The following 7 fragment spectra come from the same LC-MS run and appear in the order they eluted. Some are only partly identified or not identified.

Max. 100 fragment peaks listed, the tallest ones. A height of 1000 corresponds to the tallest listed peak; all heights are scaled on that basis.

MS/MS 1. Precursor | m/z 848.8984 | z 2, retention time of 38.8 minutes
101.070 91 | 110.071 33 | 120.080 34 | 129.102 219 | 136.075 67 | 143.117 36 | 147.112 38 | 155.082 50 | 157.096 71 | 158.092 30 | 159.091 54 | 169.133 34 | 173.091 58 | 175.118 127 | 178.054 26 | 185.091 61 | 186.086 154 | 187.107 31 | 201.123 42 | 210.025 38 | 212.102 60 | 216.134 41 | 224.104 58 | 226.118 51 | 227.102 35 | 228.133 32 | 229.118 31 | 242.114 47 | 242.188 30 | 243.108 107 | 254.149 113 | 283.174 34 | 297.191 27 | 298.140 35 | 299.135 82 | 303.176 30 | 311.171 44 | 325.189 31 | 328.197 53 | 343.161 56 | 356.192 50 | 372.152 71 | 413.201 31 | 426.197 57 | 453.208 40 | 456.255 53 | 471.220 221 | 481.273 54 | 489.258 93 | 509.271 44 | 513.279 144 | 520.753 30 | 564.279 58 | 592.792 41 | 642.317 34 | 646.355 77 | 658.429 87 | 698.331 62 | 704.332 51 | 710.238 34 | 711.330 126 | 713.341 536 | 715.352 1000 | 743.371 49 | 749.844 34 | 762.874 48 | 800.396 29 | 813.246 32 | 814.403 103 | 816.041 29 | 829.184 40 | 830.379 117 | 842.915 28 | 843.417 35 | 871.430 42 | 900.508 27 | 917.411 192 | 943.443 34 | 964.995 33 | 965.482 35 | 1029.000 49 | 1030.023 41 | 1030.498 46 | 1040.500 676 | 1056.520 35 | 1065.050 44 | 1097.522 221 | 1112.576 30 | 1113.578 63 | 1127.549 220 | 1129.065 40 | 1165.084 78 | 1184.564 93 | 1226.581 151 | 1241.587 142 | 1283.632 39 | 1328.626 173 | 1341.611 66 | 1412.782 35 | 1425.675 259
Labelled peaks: 101.070 -> a1, 158.092 -> a2, 159.091 -> imm(W), 175.118 -> y1, 186.086 -> b2, 228.133 -> internal GGL, 243.108 -> b3, 298.140 -> internal PEA, 328.197 -> a4, 343.161 -> internal GGLD, 356.192 -> b4, 453.208 -> b5-H2O, 456.255 -> y4, 471.220 -> b5, 513.279 -> y5, 520.753 -> y10++, 642.317 -> y6, 743.371 -> y7, 814.403 -> y8, 943.443 -> y9, 1040.500 -> y10, 1226.581 -> y11, 1341.611 -> y12
Best hit: [Carbamidomethyl]-AGGLDWPEATEGPPSR (leaning)

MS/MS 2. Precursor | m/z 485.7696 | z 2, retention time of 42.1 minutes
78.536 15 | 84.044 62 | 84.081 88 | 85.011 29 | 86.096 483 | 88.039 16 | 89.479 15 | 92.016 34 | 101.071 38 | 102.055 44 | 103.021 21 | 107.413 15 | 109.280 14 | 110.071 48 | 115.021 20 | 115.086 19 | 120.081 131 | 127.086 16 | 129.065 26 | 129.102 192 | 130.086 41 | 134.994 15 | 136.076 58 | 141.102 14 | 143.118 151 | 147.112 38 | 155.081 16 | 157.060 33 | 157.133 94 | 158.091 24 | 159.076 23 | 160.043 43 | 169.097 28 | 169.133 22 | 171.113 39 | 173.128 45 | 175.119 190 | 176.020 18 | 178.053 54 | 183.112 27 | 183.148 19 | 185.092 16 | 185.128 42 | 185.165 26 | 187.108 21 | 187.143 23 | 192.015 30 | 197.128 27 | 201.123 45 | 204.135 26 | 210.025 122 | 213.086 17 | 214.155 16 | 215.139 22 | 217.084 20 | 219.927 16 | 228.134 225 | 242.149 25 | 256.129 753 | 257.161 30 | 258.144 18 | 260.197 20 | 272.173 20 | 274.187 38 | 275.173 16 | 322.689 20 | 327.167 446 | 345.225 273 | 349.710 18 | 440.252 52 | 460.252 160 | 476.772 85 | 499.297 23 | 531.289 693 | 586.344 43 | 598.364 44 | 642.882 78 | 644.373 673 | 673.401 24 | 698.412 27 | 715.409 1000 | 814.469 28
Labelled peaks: 86.096 -> imm(L/I), 88.039 -> imm(D), 129.065 -> a2, 143.118 -> internal AV-CO, 157.060 -> b2, 157.133 -> internal AI-CO, 158.091 -> y1-NH3, 171.113 -> internal AV, 175.119 -> y1, 185.128 -> internal AI, 228.134 -> a3, 242.149 -> internal AVA, 256.129 -> b3, 257.161 -> y2-NH3, 274.187 -> y2, 322.689 -> y6++, 327.167 -> b4, 345.225 -> y3, 440.252 -> b5, 460.252 -> y4, 531.289 -> y5, 644.373 -> y6, 715.409 -> y7
Best hit: [Formyl]-GAVAIADAVR (fairly confident)

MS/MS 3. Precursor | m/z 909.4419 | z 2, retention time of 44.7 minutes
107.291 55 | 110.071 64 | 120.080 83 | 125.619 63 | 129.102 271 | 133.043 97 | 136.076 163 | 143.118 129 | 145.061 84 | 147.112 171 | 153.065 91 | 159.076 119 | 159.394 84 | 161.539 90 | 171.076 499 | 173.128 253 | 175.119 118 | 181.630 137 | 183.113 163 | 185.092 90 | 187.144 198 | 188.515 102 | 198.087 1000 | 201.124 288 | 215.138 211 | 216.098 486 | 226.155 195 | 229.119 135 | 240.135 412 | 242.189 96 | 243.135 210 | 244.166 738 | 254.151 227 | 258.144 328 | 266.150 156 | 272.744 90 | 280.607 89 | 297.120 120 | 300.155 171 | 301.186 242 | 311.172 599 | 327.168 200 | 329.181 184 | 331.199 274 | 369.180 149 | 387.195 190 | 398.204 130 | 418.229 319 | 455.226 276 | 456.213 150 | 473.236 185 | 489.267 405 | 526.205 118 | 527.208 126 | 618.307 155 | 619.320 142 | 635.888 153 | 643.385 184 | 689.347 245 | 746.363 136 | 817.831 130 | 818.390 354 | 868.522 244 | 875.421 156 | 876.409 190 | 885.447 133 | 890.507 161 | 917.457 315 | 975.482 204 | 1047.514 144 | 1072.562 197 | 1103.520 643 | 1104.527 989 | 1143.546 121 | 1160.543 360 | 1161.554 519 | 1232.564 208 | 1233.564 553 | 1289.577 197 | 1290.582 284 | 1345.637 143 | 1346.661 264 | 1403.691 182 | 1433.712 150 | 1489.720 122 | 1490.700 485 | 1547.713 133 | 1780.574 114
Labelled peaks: 129.102 -> y1-H2O, 147.112 -> y1, 198.087 -> b2-H2O, 216.098 -> b2, 226.155 -> y2-H2O, 240.135 -> internal SLG-H2O, 244.166 -> y2, 258.144 -> internal SLG, 300.155 -> internal LEG, 301.186 -> a3, 311.172 -> b3-H2O, 329.181 -> b3, 331.199 -> y3, 418.229 -> y4, 455.226 -> b5-H2O, 473.236 -> b5, 489.267 -> y5, 618.307 -> y6, 689.347 -> y7, 818.390 -> y8, 917.457 -> y9, 1103.520 -> y11, 1232.564 -> y12, 1345.637 -> y13
Best hit: [Carbamidomethyl]-ASLGSLEGEVEAEASSPK (leaning)

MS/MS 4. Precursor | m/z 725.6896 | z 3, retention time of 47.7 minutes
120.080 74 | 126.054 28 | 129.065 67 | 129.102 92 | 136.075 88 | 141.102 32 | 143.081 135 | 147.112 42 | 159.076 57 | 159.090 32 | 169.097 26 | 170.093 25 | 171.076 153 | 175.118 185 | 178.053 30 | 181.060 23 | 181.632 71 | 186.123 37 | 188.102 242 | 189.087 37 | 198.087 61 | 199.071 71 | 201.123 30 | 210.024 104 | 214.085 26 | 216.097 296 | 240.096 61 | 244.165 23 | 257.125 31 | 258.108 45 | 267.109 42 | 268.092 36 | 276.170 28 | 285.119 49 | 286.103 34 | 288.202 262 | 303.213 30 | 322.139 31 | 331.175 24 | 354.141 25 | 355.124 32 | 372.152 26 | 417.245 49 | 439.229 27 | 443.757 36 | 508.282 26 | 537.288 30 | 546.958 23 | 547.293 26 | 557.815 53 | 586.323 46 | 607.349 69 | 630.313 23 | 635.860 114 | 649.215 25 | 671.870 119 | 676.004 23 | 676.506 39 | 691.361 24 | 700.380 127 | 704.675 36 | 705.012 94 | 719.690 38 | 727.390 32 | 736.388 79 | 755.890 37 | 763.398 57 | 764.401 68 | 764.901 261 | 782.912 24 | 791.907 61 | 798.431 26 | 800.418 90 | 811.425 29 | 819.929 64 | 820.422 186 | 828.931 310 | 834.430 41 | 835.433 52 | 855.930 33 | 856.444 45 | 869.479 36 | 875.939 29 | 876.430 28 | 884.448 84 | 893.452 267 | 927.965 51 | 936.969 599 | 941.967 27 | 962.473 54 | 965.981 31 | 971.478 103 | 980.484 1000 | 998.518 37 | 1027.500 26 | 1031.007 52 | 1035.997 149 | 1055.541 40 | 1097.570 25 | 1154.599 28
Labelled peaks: 171.076 -> internal TS-H2O, 175.118 -> y1, 188.102 -> a2, 189.087 -> internal TS, 198.087 -> b2-H2O, 199.071 -> b2-NH3, 216.097 -> b2, 240.096 -> internal EQ-H2O, 258.108 -> internal EQ, 285.119 -> b3-H2O, 286.103 -> b3-NH3, 288.202 -> y2, 372.152 -> b4-H2O, 417.245 -> y3, 443.757 -> y7++, 508.282 -> y8++, 557.815 -> y9++, 607.349 -> y10++, 700.380 -> y11++, 719.690 -> p-H2O+++, 755.890 -> y12-H2O++, 764.901 -> y12++, 819.929 -> y13-H2O++, 820.422 -> y13-NH3++, 828.931 -> y13++, 869.479 -> y7-NH3, 884.448 -> y14-H2O++, 893.452 -> y14++, 927.965 -> y15-H2O++, 936.969 -> y15++, 971.478 -> y16-H2O++, 980.484 -> y16++, 998.518 -> y8-NH3, 1031.007 -> y17++
Best hit: NTSSEQEE[Carbamidomethyl]VVEALREEIR (doubtful); alternatively NTSSEQE[Carbamidomethyl]EVVEALREEIR (doubtful); alternatively NTSSEQEEVVE[Carbamidomethyl]ALREEIR (doubtful); alternatively NTSSE[Carbamidomethyl]QEEVVEALREEIR (doubtful)

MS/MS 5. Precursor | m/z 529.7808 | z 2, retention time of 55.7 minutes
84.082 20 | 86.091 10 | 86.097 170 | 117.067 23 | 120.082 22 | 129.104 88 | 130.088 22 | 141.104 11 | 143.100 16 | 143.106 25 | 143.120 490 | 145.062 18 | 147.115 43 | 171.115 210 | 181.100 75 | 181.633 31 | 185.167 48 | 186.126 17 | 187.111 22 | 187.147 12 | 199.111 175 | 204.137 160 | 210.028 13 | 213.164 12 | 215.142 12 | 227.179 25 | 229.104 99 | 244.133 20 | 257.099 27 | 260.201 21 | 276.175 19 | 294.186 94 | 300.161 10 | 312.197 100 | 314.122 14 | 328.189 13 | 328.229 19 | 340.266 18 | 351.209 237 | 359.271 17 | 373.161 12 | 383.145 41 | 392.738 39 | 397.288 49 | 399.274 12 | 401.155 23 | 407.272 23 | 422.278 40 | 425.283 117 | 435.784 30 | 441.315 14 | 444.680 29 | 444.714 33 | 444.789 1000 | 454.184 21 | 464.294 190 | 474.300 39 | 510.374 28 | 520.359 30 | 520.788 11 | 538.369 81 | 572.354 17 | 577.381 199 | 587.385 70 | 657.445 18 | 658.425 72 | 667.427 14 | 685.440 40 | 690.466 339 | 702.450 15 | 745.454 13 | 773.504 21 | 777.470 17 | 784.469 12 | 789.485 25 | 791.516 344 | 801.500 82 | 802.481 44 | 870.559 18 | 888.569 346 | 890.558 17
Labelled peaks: 84.082 -> imm(K-NH3), 86.097 -> imm(L/I), 129.104 -> y1-H2O, 130.088 -> y1-NH3, 147.115 -> y1, 229.104 -> a2, 257.099 -> b2, 260.201 -> y2, 314.122 -> b3, 359.271 -> y3, 373.161 -> a4, 383.145 -> b4-H2O, 392.738 -> y8-H2O++, 401.155 -> b4, 454.184 -> b5-H2O, 474.300 -> y4, 520.788 -> p-H2O++, 587.385 -> y5, 658.425 -> y6, 745.454 -> y7, 784.469 -> y8-H2O, 802.481 -> y8
Best hit: C[Pyro-carbamidomethyl]LGSALDVIK (tentative)

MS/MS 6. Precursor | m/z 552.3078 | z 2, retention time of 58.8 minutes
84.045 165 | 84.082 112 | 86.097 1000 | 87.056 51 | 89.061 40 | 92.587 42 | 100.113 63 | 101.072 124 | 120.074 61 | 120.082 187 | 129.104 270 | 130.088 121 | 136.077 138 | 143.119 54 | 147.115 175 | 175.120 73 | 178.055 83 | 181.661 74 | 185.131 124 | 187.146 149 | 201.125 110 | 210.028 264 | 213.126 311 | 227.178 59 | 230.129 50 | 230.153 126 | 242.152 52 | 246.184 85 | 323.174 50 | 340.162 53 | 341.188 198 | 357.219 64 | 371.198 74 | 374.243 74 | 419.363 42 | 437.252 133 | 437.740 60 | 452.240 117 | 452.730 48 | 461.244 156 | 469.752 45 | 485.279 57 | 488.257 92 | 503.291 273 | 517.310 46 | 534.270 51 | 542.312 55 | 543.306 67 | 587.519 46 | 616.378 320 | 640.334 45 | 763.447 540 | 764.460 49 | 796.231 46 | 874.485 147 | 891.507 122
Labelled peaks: 84.045 -> imm(E-H2O), 84.082 -> imm(K-NH3), 86.097 -> imm(L/I), 101.072 -> imm(Q), 120.082 -> imm(F), 129.104 -> y1-H2O, 130.088 -> y1-NH3, 147.115 -> y1, 185.131 -> a2, 213.126 -> b2, 242.152 -> internal LQ, 246.184 -> y2, 323.174 -> b3-H2O, 341.188 -> b3, 357.219 -> y3-NH3, 371.198 -> internal LEQ, 374.243 -> y3, 437.252 -> y7-H2O++, 437.740 -> y7-NH3++, 485.279 -> y4-H2O, 488.257 -> b4, 503.291 -> y4, 543.306 -> p-H2O++, 616.378 -> y5, 763.447 -> y6, 874.485 -> y7-NH3, 891.507 -> y7
Best hit: [Formyl]-ALQFLEQVK (fairly confident)

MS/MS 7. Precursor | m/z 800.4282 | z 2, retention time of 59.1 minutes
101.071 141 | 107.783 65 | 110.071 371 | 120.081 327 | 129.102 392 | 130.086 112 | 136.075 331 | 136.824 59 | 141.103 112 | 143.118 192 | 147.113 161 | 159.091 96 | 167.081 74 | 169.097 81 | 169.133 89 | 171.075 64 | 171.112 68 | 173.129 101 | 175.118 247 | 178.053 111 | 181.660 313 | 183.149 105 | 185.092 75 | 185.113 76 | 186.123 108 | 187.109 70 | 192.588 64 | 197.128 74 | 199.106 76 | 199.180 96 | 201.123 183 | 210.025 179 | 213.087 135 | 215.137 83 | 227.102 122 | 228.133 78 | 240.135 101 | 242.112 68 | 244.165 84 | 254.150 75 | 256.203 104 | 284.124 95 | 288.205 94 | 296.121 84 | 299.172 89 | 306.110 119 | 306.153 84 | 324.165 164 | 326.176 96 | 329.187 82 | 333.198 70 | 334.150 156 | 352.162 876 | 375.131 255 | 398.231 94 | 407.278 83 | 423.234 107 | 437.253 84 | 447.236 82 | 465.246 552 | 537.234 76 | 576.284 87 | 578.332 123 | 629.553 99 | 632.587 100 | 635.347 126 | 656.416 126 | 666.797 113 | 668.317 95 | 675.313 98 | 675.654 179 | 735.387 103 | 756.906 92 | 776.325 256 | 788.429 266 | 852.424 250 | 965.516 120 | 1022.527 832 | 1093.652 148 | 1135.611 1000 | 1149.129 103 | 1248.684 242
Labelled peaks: 110.071 -> imm(H), 120.081 -> imm(F), 143.118 -> internal LG-CO, 171.112 -> internal LG, 173.129 -> internal VT-CO, 175.118 -> y1, 187.109 -> a2, 201.123 -> internal VT, 228.133 -> internal IN, 324.165 -> a3, 334.150 -> b3-H2O, 352.162 -> b3, 423.234 -> y3, 437.253 -> a4, 447.236 -> b4-H2O, 465.246 -> b4, 578.332 -> b5, 635.347 -> b6, 852.424 -> y7, 965.516 -> y8, 1022.527 -> y9, 1135.611 -> y10, 1248.684 -> y11
Best hit: [Formyl]-VSHLLGINVTDFTR (tentative); alternatively VS[Formyl]HLLGINVTDFTR (doubtful)

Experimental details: Species: Mus musculus. Sample details: material: keratinocytes; genotype: Cre-inducible TurboID-MAP3K1 transgenic. Digestion enzyme: trypsin. Precursors were fragmented using HCD; instrument: Orbitrap Eclipse.